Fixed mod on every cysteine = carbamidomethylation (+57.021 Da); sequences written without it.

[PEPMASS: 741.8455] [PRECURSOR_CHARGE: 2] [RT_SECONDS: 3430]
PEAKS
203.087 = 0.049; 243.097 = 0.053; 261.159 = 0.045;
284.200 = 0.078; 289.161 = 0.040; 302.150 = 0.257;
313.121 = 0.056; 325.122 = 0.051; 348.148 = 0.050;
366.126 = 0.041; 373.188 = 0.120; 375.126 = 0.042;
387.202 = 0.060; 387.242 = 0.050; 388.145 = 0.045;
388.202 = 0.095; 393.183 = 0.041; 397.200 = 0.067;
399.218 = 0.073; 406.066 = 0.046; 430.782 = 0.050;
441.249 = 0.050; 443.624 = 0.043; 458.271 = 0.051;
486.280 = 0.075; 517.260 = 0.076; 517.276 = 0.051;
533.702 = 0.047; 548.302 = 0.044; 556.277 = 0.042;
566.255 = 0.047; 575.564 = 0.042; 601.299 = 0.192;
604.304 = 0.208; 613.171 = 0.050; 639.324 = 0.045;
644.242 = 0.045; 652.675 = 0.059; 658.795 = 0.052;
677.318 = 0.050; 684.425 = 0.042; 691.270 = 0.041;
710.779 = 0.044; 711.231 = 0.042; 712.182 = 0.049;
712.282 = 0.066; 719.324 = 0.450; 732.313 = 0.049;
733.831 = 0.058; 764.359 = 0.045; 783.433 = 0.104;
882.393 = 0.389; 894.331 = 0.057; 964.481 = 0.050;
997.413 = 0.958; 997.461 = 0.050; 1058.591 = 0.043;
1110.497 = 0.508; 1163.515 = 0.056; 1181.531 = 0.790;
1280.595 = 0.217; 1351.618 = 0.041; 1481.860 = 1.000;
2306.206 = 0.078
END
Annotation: {"203.087": "b2", "289.161": "y2", "302.150": "b3", "366.126": "int. YDS", "373.188": "b4", "399.218": "int. VALD", "486.280": "b5", "517.276": "y4", "601.299": "b6", "604.304": "y5", "719.324": "y6", "764.359": "b7", "882.393": "y7", "997.413": "y8", "1110.497": "y9", "1163.515": "y10-H2O", "1181.531": "y10", "1280.595": "y11", "1351.618": "y12"}
Proposed sequence: MAVALDYDSIDNR
Certainty: very high, 99%
Molecular formula: C62H99N17O23S
Calculated mass: 1481.6820 Da
Mass error: -3.8 ppm
Bonds covered: 10 of 12
Source protein: Low-density lipoprotein receptor-related protein 2 (LRP2, F1N6H1)
Protein positions: 2416-2428
Observed mass: 1481.676 Da
Residues whose order the peaks leave open: I10-D11, N12-R13

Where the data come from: The material is from Bos taurus. enzyme=trypsin. Tandem mass spectra were obtained on timsTOF Pro.